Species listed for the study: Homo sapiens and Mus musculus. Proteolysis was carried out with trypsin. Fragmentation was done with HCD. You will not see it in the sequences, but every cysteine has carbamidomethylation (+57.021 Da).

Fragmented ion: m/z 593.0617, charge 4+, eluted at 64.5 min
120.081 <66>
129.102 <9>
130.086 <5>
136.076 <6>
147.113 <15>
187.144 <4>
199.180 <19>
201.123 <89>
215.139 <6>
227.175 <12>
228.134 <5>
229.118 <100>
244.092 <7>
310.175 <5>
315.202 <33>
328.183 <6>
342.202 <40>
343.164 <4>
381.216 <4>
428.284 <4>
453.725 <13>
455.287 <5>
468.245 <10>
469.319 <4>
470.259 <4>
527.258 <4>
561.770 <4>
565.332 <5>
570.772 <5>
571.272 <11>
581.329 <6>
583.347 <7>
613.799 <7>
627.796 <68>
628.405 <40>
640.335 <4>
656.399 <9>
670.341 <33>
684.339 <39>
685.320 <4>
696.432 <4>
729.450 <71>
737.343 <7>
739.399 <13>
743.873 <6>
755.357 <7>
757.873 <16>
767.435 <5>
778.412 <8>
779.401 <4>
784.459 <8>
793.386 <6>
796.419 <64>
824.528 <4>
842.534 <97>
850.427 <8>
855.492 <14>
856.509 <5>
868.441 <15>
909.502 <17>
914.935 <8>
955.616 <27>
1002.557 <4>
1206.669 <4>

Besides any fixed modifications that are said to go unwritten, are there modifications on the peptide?
The answer is no.

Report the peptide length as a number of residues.
Residue count: 20.

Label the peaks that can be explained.
y2-NH3 at 201.123, b10^2+ at 627.796, immonium F at 120.081, b11^2+ at 684.339, y3 at 315.202, b12^2+ at 757.873, y1 at 147.113, y8 at 855.492, b7^2+ at 453.725, y6 at 656.399, y1-H2O at 129.102, y7 at 784.459, b15^2+ at 914.935, b13^2+ at 793.386, y7-NH3 at 767.435, b9^2+ at 570.772, y1-NH3 at 130.086, b9-H2O^2+ at 561.770, b8^2+ at 527.258, y9 at 1002.557, y4 at 428.284, int(QDLL) at 470.259

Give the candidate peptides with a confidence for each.
FRRTETDFSNLFAQDLLPAK (99%)
Likely also present: DLIITPATVLK, charge 2, m/z 592.37; its peaks: b2 at 229.118, b3 at 342.202, b4 at 455.287, y6 at 628.405, y7 at 729.450, y8 at 842.534, y9 at 955.616